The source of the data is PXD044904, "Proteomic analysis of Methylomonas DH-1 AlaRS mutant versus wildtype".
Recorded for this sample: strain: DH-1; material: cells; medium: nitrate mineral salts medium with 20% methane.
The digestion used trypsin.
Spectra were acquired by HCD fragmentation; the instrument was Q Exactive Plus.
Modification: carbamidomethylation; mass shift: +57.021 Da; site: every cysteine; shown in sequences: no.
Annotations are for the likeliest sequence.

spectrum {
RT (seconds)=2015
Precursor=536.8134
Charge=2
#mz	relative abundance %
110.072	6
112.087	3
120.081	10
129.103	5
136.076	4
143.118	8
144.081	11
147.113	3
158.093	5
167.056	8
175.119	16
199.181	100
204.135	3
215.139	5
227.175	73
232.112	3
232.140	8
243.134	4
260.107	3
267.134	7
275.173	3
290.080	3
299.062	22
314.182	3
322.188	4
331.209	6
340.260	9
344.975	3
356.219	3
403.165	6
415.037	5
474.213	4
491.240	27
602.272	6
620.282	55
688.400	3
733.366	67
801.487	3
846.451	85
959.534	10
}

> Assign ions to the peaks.
175.12: y(1)
232.14: y(2)
331.21: y(3)
491.24: y(4)
620.28: y(5)
733.37: y(6)
846.45: y(7)
959.53: y(8)
227.18: b(2)
340.26: b(3)
158.09: y(1)-NH3
314.18: y(3)-NH3
474.21: y(4)-NH3
602.27: y(5)-H2O
199.18: a(2)
215.14: internal LE-CO
232.11: internal CV-CO
243.13: internal LE
260.11: internal CV
290.08: internal EC
356.22: internal LLE
403.17: internal LEC
112.09: R-NH3 immonium

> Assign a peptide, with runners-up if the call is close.
LLLLECVGR
Reliability: 99%
Next best: none in contention

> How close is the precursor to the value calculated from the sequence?
With a calculated m/z of 536.8128, the error comes to +1.1 ppm.